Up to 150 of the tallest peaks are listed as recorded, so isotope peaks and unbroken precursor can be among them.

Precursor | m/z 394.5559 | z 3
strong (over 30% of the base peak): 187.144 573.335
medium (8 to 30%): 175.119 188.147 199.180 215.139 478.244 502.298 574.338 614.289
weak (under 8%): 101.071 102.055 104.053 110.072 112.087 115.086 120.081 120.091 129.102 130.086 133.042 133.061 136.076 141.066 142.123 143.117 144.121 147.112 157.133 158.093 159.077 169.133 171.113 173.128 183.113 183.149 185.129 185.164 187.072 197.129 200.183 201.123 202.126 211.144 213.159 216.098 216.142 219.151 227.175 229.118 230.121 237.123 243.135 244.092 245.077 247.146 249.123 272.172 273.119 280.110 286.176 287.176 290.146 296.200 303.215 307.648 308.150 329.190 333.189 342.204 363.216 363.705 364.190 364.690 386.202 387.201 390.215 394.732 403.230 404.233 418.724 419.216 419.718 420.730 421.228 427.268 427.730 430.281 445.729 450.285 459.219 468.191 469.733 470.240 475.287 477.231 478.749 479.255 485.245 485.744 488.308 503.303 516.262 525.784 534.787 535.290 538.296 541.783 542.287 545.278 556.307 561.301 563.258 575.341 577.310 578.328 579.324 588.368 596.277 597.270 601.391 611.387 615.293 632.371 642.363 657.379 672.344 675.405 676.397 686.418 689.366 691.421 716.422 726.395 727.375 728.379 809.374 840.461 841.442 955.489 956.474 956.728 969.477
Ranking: {"IIDLIHSNEK": "99%"}
Modifications: none | Molecular formula: C52H88N14O17 | Mass error: +0.6 ppm | Matched intensity: 17% | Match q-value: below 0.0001 | Protein match: Methylenetetrahydrofolate reductase (metF, A0A6N2V7C0) | Protein's organism: Bacteroides intestinalis | Neutral mass: 1180.646 Da | Order not shown by the fragments: S7-E9
Fragment ions: [(147.112, "y1"), (477.231, "y4"), (614.289, "y5"), (307.648, "y5(2+)"), (727.375, "y6"), (364.190, "y6(2+)"), (840.461, "y7"), (420.730, "y7(2+)"), (955.489, "y8"), (478.244, "y8(2+)"), (534.787, "y9(2+)"), (227.175, "b2"), (342.204, "b3"), (129.102, "y1-H2O"), (130.086, "y1-NH3"), (459.219, "y4-H2O"), (596.277, "y5-H2O"), (597.270, "y5-NH3"), (469.733, "y8-NH3(2+)"), (525.784, "y9-H2O(2+)"), (199.180, "a2"), (102.055, "immonium E"), (110.072, "immonium H"), (200.183, "a2+i"), (308.150, "y5(2+)+i"), (364.690, "y6(2+)+i"), (421.228, "y7(2+)+i"), (478.749, "y8(2+)+i"), (479.255, "y8(2+)+2i"), (535.290, "y9(2+)+i"), (615.293, "y5+i"), (728.379, "y6+i")]
Another precursor seems to contribute: TIAVLDR [z=2] - y1 175.119, b2 215.139, b3 286.176, y2 290.146, y3 403.230, y4 502.298, y5 573.335, y6 686.418

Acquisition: Proteins were digested with trypsin. Setup: Orbitrap Exploris 480, HCD.